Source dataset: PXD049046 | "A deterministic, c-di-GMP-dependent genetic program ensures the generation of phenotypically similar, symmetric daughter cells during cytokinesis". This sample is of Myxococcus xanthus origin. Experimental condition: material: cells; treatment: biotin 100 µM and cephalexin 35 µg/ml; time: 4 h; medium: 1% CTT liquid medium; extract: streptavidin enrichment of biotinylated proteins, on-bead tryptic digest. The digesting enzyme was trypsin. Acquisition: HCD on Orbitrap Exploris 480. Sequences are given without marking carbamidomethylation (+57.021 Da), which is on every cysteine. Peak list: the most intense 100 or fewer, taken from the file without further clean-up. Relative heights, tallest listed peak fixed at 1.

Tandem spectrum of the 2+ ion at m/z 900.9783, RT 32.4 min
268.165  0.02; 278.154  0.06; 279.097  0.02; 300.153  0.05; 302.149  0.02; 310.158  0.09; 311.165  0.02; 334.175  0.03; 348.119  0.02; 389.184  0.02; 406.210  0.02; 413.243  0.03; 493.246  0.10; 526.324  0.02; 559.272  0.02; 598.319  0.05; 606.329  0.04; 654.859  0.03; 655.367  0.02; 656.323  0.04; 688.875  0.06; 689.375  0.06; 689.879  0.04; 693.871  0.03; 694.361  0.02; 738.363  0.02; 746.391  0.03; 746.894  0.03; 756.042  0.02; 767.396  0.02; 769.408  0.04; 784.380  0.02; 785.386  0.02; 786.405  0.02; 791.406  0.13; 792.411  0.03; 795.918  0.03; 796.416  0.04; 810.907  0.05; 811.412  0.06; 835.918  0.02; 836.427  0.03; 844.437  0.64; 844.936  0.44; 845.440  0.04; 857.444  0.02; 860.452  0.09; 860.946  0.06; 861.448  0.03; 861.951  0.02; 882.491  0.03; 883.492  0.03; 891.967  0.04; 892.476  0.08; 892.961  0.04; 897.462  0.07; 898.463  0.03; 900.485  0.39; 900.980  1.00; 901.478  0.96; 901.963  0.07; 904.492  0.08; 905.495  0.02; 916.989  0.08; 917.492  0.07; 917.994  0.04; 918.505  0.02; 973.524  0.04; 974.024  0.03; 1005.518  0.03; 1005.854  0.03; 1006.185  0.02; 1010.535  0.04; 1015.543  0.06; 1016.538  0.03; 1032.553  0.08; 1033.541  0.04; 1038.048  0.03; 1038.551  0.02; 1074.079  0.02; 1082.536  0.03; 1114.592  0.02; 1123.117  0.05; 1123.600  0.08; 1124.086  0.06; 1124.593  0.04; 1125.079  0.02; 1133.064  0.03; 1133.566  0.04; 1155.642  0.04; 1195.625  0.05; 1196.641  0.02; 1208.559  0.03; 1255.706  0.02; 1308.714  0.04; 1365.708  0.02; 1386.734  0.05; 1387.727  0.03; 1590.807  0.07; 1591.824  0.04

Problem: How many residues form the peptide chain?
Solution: Peptide length = 14 residues.

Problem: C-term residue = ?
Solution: K = lysine.

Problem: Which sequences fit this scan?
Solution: IPGFK[+226.0776]QLGQLSQMK
Est. probability: 90%

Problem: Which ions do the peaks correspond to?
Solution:
b3: 268.165
y2: 278.154
int. PGF: 302.149
y3-NH3: 389.184
y3: 406.210
y4: 493.246
int. GFK[+226.0776]: 559.272
b9 2+: 598.319
y5: 606.329
b10 2+: 654.859
int. PGFK[+226.0776]: 656.323
b11-H2O 2+: 689.375
b11-H2O 2+ isotope: 689.879
y10 2+: 693.871
y11 2+: 767.396
b5: 769.408
int. PGFK[+226.0776]Q: 784.380
y7: 791.406
y7 isotope: 792.411
y12 2+: 795.918
y12 2+ isotope: 796.416
y13-NH3 2+: 835.918
y13-NH3 2+ isotope: 836.427
y13 2+: 844.437
y13 2+ isotope: 844.936
y13 2+ 2nd isotope: 845.440
parent-H2O 2+: 891.967
parent-NH3 2+: 892.476
b6: 897.462
b6 isotope: 898.463
parent 2+: 900.980
parent 2+ isotope: 901.478
y8: 904.492
y8 isotope: 905.495
b7: 1010.535
y9-NH3: 1015.543
y9-NH3 isotope: 1016.538
y9: 1032.553
b9: 1195.625
b10: 1308.714
y10: 1386.734
y10 isotope: 1387.727
y12: 1590.807

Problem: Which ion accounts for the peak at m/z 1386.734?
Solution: The peak at m/z 1386.734 is the ion y10, which here means the last 10 residues (KQLGQLSQMK), charge 1+.

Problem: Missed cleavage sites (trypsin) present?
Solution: No.

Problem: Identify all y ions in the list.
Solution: y2, y3, y4, y5, y7, y8, y9, y10, y11, y12 and y13.